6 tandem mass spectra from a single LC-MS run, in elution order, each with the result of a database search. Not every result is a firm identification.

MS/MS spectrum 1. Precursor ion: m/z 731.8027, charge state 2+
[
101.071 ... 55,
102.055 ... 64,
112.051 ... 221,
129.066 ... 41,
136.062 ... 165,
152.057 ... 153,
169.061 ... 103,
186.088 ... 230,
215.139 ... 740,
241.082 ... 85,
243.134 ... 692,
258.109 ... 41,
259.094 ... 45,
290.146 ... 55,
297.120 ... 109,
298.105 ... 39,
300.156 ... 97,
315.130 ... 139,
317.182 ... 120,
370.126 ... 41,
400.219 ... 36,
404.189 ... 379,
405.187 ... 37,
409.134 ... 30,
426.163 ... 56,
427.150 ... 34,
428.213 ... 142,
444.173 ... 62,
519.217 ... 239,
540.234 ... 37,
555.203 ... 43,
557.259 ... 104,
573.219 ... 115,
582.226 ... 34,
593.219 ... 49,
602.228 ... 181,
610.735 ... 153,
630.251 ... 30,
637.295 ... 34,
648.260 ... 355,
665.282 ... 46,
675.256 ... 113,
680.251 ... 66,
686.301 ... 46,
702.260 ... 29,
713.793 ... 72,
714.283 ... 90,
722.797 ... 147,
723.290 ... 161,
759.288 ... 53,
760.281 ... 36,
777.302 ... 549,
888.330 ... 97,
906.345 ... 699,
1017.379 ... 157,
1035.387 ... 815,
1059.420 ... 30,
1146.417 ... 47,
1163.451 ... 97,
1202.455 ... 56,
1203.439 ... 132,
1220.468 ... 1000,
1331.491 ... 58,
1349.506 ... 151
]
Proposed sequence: LEGQEEEEDNRD, probability 0.99
Intensity explained: 86%; Cleavages seen: 11 of 11; Source protein: Chromogranin-A (CHGA, P10645); Cleavage: one end was not made by the enzyme
Ions assigned:
290.146: y2
404.189: y3
519.217: y4
648.260: y5
777.302: y6
906.345: y7
1035.387: y8
1163.451: y9
582.226: y9(2+)
1220.468: y10
610.735: y10(2+)
1349.506: y11
675.256: y11(2+)
243.134: b2
300.156: b3
428.213: b4
557.259: b5
686.301: b6
1059.420: b9
665.282: b11(2+)
630.251: y5-18
759.288: y6-18
760.281: y6-17
888.330: y7-18
1017.379: y8-18
1146.417: y9-17
573.219: y9-18(2+)
1202.455: y10-18
1203.439: y10-17
602.228: y10-17(2+)
1331.491: y11-18
540.234: b5-17
215.139: a2
400.219: a4
722.797: precursor-18(2+)
723.290: precursor-17(2+)
186.088: int(GQ)
241.082: int(EE-18)
258.109: int(QE)
259.094: int(EE)
297.120: int(EGQ-18)
315.130: int(EGQ)
444.173: int(EGQE)
101.071: Q immonium
102.055: E immonium

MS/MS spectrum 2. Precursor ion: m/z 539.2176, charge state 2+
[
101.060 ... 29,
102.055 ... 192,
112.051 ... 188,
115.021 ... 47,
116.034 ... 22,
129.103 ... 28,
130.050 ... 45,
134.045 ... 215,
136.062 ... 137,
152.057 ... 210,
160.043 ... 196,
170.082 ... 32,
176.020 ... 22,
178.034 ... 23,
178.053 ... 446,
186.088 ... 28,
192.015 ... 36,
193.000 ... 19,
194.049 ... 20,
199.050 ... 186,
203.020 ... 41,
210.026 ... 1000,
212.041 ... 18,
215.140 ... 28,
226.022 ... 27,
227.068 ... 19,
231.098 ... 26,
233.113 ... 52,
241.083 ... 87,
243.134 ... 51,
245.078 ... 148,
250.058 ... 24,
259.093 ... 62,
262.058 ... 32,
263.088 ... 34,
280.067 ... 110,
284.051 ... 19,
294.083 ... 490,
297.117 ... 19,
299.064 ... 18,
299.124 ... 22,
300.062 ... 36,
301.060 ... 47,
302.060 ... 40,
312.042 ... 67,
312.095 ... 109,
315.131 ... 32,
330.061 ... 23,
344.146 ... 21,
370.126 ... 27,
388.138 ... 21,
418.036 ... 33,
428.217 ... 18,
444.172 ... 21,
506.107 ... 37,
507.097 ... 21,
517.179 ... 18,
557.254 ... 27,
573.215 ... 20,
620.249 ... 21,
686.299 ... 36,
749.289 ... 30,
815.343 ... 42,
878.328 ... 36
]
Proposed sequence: LEGQEEEED, probability 0.90
Intensity explained: 16%; Cleavages seen: 6 of 8; Source protein: Chromogranin-A (CHGA, P10645); Cleavage: one end was not made by the enzyme
Ions assigned:
134.045: y1
263.088: y2
243.134: b2
428.217: b4
557.254: b5
686.299: b6
815.343: b7
116.034: y1-18
245.078: y2-18
215.140: a2
102.055: E immonium

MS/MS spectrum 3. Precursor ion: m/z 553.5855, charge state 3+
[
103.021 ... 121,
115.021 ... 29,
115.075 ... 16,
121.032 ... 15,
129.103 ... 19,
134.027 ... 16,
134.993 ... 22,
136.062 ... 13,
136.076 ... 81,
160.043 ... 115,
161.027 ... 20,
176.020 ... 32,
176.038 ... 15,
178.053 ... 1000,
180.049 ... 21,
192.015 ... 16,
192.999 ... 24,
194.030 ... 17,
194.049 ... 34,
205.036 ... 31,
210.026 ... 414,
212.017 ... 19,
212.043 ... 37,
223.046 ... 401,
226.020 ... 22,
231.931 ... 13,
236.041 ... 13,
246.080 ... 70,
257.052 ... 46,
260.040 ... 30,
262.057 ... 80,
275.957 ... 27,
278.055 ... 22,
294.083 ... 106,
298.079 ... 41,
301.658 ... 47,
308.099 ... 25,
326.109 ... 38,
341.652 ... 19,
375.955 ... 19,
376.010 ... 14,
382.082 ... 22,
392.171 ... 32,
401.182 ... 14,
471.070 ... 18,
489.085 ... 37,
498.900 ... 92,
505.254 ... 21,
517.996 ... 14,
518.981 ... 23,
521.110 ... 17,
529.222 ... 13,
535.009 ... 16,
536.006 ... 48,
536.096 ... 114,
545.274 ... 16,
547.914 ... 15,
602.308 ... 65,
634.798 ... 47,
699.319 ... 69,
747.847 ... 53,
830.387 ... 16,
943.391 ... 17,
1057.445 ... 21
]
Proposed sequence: PGEHGSTYGGNPLGC[Carbamidomethyl]R, probability 0.65; or something else, probability 0.35
Ions assigned:
392.171: y3
505.254: y4
602.308: y5
301.658: y5(2+)
830.387: y8
943.391: b10
1057.445: b11
529.222: b11(2+)
699.319: y6-17
547.914: precursor-17(3+)
136.076: Y immonium

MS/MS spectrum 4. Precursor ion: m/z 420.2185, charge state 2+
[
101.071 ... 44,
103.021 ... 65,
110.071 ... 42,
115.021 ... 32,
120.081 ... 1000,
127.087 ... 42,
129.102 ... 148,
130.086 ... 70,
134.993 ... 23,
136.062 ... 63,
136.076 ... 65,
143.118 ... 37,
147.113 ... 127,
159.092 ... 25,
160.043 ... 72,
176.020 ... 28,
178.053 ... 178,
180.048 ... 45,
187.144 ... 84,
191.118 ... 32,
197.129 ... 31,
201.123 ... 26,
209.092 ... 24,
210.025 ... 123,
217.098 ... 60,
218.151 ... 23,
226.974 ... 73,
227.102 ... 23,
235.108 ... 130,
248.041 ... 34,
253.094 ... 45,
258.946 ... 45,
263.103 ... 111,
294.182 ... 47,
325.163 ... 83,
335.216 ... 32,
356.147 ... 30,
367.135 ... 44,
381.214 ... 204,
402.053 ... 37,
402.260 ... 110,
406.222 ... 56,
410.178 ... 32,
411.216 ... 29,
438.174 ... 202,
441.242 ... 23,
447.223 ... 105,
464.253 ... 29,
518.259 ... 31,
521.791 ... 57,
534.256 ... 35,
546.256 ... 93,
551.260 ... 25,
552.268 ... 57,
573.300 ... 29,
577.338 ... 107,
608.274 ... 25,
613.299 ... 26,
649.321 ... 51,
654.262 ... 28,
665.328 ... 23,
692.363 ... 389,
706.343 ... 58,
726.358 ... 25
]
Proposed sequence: no confident match

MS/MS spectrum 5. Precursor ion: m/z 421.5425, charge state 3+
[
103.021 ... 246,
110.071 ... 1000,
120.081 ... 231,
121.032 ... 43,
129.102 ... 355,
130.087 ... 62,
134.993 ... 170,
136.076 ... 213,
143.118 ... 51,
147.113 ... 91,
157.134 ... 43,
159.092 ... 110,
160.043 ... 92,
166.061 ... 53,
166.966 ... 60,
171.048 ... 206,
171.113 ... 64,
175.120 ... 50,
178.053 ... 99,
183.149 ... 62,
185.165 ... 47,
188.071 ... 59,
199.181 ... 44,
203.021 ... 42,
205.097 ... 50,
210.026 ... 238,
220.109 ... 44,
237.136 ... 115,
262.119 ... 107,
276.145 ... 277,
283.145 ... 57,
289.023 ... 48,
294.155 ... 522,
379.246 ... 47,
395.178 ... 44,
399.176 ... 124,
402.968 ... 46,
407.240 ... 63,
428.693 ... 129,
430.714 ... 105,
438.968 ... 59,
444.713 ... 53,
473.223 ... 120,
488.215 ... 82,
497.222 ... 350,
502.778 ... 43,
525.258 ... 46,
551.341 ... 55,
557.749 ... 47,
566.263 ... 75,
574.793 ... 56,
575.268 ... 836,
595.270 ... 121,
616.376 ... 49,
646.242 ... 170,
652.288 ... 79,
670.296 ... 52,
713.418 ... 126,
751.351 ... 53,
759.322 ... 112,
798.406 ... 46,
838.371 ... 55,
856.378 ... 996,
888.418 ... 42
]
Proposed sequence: LGVHPLSC[Carbamidomethyl]HGW, probability 0.99
Intensity explained: 57%; Cleavages seen: 9 of 10; Source protein: L-lactate dehydrogenase A chain (LDHA, P00338); Cleavage: one end was not made by the enzyme
Ions assigned:
205.097: y1
262.119: y2
399.176: y3
646.242: y5
759.322: y6
856.378: y7
428.693: y7(2+)
497.222: y8(2+)
575.268: y10(2+)
171.113: b2
407.240: b4
838.371: y7-18
488.215: y8-18(2+)
566.263: y10-18(2+)
143.118: a2
379.246: a4
237.136: int(VH)
294.155: int(GVH)
595.270: int(PLSC[Carbamidomethyl]H)
652.288: int(PLSC[Carbamidomethyl]HG)
110.071: H immonium
159.092: W immonium

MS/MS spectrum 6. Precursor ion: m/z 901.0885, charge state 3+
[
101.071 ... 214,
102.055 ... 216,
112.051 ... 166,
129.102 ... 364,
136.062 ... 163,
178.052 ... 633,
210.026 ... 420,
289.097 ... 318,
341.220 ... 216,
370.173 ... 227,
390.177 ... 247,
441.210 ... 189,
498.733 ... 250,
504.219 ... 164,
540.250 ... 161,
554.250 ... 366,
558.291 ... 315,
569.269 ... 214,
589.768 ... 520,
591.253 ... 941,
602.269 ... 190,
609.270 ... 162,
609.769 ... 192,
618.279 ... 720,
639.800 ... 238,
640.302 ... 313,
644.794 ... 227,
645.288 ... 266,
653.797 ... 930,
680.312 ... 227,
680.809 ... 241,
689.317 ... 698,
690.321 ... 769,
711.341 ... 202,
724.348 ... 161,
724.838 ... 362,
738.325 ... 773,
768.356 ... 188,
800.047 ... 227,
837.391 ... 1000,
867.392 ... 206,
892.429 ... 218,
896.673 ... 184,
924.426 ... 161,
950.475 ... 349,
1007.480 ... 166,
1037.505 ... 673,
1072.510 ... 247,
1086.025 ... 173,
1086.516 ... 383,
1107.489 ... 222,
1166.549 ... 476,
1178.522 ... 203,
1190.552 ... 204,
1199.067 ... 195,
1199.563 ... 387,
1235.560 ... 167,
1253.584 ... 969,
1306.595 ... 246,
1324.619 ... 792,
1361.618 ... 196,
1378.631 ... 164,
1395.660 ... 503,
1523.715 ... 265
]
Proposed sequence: C[Carbamidomethyl]QGKYTPSGQAGAAASESLFVSNHAY, probability 0.99
Intensity explained: 69%; Cleavages seen: 16 of 25; Source protein: Fructose-bisphosphate aldolase A (ALDOA, P04075); Cleavage: one end was not made by the enzyme
Ions assigned:
390.177: y3
504.219: y4
591.253: y5
690.321: y6
837.391: y7
950.475: y8
1037.505: y9
1166.549: y10
1253.584: y11
1324.619: y12
1395.660: y13
1523.715: y15
289.097: b2
738.325: b6
1107.489: b10
554.250: b10(2+)
1178.522: b11
589.768: b11(2+)
1235.560: b12
618.279: b12(2+)
1306.595: b13
653.797: b13(2+)
689.317: b14(2+)
724.838: b15(2+)
768.356: b16(2+)
1378.631: y13-17
609.270: b12-18(2+)
609.769: b12-17(2+)
644.794: b13-18(2+)
645.288: b13-17(2+)
680.312: b14-18(2+)
680.809: b14-17(2+)
924.426: b19-17(2+)
370.173: int(PSGQ)
441.210: int(PSGQA)
101.071: Q immonium
102.055: E immonium

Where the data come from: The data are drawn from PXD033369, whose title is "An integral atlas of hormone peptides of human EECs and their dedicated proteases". Sample species: Homo sapiens. Sample details: genotype: wild type. The peptides come from proteins digested with trypsin. Source instrument: Orbitrap Exploris 480.